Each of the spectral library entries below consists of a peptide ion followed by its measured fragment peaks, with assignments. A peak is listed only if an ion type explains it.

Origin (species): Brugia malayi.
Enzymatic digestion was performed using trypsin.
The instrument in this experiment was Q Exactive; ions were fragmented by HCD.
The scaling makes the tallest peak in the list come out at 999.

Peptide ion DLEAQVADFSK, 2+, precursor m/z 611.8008
101.071	130	immonium Q
102.055	164	immonium E
120.081	422	immonium F
129.102	217	y1-H2O+
130.086	137	y1-NH3+
147.112	130	y1+
201.123	999	a2+
229.118	316	b2+
234.144	171	y2+
311.134	147	int(EAQ-H2O)
329.145	109	int(EAQ)
358.160	105	b3+
381.212	106	y3+
424.217	73	y8-H2O++
496.237	87	y4+
567.276	173	y5+
666.344	142	y6+
794.400	77	y7+
865.438	189	y8+
994.481	132	y9+
Posterior probability: 99%

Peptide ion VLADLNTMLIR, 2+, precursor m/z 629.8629
104.053	64	immonium M
157.133	86	int(LA-CO)
158.092	65	y1-NH3+
175.118	358	y1+
185.127	68	int(LA)
185.164	999	a2+
198.086	62	int(NT-H2O)
201.122	121	int(DL-CO)
213.158	517	b2+
216.097	104	int(NT)
228.133	88	int(LN)
229.117	61	int(DL)
233.094	46	int(TM)
271.175	75	y2-NH3+
284.195	56	b3+
288.201	112	y2+
300.153	161	int(LAD)
329.180	49	int(LNT)
347.136	45	int(NTM)
399.221	97	b4+
401.285	63	y3+
512.305	45	b5+
532.325	92	y4+
633.371	135	y5+
730.387	59	y6-NH3+
747.414	351	y6+
860.497	331	y7+
975.524	293	y8+
1046.561	819	y9+
1159.640	48	y10+
Posterior probability: 99%

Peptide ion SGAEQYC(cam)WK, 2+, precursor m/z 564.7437
101.071	294	immonium Q
102.055	224	immonium E
117.065	342	a2+
129.065	278	int(GA)
129.102	309	y1-H2O+
130.086	251	y1-NH3+
133.042	272	immonium C(cam)
136.075	564	immonium Y
145.060	999	b2+
147.112	269	y1+
159.091	338	immonium W
173.091	153	int(AE-CO)
198.086	77	b3-H2O+
201.086	194	int(AE)
216.097	355	b3+
240.097	198	int(EQ-H2O)
258.107	129	int(EQ)
316.164	72	y2-NH3+
319.121	235	int(C(cam)W-CO)
324.099	115	int(YC(cam))
327.128	56	b4-H2O+
333.190	408	y2+
345.138	88	b4+
347.115	87	int(C(cam)W)
452.157	69	int(QYC(cam))
493.220	394	y3+
656.282	423	y4+
767.315	188	y5-NH3+
784.340	322	y5+
895.371	90	y6-H2O+
913.382	254	y6+
984.421	96	y7+
Posterior probability: 99%

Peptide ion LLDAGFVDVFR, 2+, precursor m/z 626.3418
101.071	49	int(AG-CO)
120.080	999	immonium F
129.065	38	int(AG)
158.091	84	y1-NH3+
159.075	108	int(DA-CO)
175.118	285	y1+
177.101	72	int(GF-CO)
187.070	84	int(DA)
187.107	69	int(VD-CO)
199.179	706	a2+
201.122	63	int(LD-CO)
205.096	42	int(GF)
215.101	45	int(VD)
219.148	51	int(FV-CO)
227.174	193	b2+
229.117	77	int(LD)
244.091	91	int(DAG)
247.142	46	int(FV)
276.133	48	int(AGF)
305.158	74	y2-NH3+
342.200	227	b3+
357.174	48	int(LDAG)
391.159	40	int(DAGF)
419.189	42	int(GFVD)
421.253	257	y3+
536.279	89	y4+
635.348	159	y5+
782.414	128	y6+
839.435	433	y7+
910.473	300	y8+
1025.499	675	y9+
1138.575	43	y10+
Posterior probability: 99%